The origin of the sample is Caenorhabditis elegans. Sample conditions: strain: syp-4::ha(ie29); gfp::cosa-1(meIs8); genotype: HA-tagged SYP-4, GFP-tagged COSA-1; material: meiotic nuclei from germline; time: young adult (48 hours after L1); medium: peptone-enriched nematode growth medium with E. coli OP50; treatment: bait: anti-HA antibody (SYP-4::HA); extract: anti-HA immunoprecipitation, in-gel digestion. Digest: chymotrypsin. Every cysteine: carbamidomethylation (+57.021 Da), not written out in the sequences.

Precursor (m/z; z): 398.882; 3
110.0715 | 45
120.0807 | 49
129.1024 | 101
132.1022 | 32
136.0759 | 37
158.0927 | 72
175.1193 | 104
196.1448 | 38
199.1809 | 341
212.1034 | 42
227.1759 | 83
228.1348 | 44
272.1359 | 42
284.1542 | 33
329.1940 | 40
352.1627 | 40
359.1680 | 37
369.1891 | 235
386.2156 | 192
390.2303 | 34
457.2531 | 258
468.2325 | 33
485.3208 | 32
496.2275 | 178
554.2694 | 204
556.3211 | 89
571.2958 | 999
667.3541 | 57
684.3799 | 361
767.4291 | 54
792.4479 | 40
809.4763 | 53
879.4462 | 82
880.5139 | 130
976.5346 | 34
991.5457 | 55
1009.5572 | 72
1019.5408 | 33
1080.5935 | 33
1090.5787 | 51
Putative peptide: NAEAHRDRIL (90%)
Elemental formula: C49H83N19O16
Intensity explained: 14%
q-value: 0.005
Protein match: Large ribosomal subunit protein uL18 (rpl-5, P49405)
Residues: 190-199
Protein's organism: Caenorhabditis elegans
Neutral mass: 1193.624 Da
Residues the ladder does not order: H5-I9
Ions assigned: 110.0715 -> Imm-H | 132.1022 -> y1 | 158.0927 -> a2 | 227.1759 -> y2-H2O | 792.4479 -> y6-NH3 | 809.4763 -> y6 | 880.5139 -> y7 | 991.5457 -> y8-H2O | 1009.5572 -> y8 | 1080.5935 -> y9